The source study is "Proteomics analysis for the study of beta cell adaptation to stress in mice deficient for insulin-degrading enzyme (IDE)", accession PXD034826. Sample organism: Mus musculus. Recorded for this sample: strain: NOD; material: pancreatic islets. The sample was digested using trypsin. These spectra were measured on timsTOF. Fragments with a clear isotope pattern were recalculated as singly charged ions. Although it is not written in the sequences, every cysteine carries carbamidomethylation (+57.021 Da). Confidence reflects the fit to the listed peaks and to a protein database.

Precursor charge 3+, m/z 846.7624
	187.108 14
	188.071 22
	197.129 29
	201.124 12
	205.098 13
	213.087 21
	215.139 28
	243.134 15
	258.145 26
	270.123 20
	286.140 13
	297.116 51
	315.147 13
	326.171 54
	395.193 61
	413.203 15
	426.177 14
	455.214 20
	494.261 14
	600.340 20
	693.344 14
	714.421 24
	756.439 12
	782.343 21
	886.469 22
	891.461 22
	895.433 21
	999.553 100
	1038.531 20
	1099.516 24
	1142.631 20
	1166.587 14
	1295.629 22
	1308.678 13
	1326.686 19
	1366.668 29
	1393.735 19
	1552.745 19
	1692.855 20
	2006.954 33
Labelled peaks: 205.098 (y1+) | 1099.516 (y10+) | 243.134 (b2+) | 1326.686 (b12+) | 1308.678 (b12-H2O+) | 215.139 (a2+)
Possible peptides:
#1 ELFSPLHALNFGIGGDSTQHVLW | 60%